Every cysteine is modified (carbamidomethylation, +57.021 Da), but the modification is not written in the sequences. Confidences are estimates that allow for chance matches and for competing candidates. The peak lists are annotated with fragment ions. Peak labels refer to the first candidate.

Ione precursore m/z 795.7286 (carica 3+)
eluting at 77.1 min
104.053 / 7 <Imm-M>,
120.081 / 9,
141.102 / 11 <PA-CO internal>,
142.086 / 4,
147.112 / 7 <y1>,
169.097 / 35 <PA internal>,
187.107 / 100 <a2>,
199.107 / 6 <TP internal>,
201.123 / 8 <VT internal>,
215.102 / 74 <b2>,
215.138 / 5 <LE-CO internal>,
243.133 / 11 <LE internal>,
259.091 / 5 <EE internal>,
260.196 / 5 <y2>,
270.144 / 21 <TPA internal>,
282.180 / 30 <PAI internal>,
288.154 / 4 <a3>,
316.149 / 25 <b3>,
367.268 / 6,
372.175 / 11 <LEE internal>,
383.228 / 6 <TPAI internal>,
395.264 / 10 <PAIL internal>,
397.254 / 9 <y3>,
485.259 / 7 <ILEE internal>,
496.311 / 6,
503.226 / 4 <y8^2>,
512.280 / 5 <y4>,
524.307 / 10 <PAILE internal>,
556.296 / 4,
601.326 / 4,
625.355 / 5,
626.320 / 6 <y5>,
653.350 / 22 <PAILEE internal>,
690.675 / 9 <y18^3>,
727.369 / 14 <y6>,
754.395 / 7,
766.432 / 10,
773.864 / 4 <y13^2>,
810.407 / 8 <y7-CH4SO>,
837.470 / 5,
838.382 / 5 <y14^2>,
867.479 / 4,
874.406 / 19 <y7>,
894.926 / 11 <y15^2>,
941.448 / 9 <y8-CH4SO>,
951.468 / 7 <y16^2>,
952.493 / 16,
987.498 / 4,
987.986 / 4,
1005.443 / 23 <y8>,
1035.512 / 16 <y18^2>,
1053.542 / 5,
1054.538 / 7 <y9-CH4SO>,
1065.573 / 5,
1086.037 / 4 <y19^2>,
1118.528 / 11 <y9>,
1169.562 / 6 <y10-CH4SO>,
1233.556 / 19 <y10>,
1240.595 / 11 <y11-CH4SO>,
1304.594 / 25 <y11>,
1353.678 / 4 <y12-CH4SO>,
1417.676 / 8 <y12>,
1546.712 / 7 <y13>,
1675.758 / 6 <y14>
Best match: DVTPAILEEIADLMM(ox)TNDHLK (prob. 98%)
Modifications: oxidation on M15; Molecular formula: C102H169N25O36S2; Precursor error: +1.5 ppm; Share of listed intensity explained: 88%; Bond coverage: 18 of 20; From protein: Tropomodulin-1-like (LOC116299878, A0A6P8IEN3); Position in protein: 214-234; Precursor neutral mass: 2384.164 Da

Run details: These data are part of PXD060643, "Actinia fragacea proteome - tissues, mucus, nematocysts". Sample origin: Actinia fragacea. Experimental condition: material: nematocysts; extract: SDT buffer protein extract, trypsin digest. The protease here was trypsin. Data acquired on Q Exactive HF.